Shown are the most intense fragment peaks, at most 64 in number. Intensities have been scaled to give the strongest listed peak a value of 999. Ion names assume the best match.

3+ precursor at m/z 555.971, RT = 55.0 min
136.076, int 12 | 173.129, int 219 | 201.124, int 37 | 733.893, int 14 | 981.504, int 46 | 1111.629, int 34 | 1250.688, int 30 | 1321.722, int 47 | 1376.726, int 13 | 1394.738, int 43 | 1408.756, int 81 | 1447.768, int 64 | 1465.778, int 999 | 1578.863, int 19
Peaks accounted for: 981.504 y9 | 1250.688 y11 +LR | 1321.722 y12 +A | 1408.756 y13 +S | 1465.778 y14 +G | 1578.863 y15 +L | 201.124 b2 +SL | 1447.768 y14-H2O | 173.129 a2 | 136.076 immonium Y
Top candidate: SLGSALRPSTSRSLYA
Match confidence: fairly confident
Monoisotopic mass: 1664.8846 Da
Intensity explained: 94%
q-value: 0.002
Taxon: Homo sapiens
Precursor neutral mass: 1664.891 Da
Stretches of unproven order: L6-R7, P8-A16

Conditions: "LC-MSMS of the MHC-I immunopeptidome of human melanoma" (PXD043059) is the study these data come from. Species of origin: Homo sapiens. The analysis was done without digesting the sample with a protease. Spectrometer: orbitrap.